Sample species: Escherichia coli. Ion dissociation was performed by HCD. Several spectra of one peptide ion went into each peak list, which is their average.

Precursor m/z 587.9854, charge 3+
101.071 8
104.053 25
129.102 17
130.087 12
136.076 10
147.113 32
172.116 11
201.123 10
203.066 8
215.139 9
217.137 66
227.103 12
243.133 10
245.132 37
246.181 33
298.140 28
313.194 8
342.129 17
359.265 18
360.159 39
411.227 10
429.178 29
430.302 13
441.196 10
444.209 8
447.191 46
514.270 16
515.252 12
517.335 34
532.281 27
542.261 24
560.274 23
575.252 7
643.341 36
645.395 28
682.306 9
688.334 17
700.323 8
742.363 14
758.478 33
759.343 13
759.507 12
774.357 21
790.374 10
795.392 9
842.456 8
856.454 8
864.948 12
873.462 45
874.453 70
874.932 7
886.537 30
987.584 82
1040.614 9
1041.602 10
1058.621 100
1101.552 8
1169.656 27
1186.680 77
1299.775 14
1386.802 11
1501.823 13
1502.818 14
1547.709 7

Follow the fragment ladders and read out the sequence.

Charge 3+ and m/z 587.9854 put the neutral mass of the precursor at 1760.934 Da.

From a start of water plus a proton (19.018), the y ions read from the C-terminal end:
y1 147.113: +128.095 = K
y2 246.181: +99.068 = V
y3 359.265: +113.084 = L/I
y4 430.302: +71.037 = A
y5 517.335: +87.033 = S
y6 645.395: +128.060 = Q
y7 758.478: +113.083 = L/I
y8 886.537: +128.059 = Q
y9 987.584: +101.047 = T
y10 1058.621: +71.037 = A
y11 1186.680: +128.059 = Q
y12 1299.775: +113.095 = L/I
y13 1386.802: +87.027 = S
y14 1501.823: +115.021 = D
Between the last y ion and the whole peptide (MH+): 260.12 = possibly L/I + M(+15.99), or P + Y

Putting the steps together: [gap 260.12]DSLQATQLQSALVK. This is not a full sequence. Mass does not tell L from I, so L stands for either.

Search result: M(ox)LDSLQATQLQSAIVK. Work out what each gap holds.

- M(ox)L: calculated 260.119, observed 260.12
Calculated mass 1760.934 Da; observed 1760.934 Da.

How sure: high, 99%
Peak identities: 101.071: Q immonium; 104.053: M immonium; 129.102: y_1-H2O; 130.087: y_1-NH3; 147.113: y_1; 201.123: internal SL; 203.066: internal DS; 246.181: y_2; 359.265: y_3; 430.302: y_4; 444.209: internal DSLQ; 517.335: y_5; 645.395: y_6; 758.478: y_7; 886.537: y_8; 987.584: y_9; 1040.614: y_10-H2O; 1041.602: y_10-NH3; 1058.621: y_10; 1169.656: y_11-NH3; 1186.680: y_11; 1299.775: y_12; 1386.802: y_13; 1501.823: y_14; 1502.818: y_14 iso1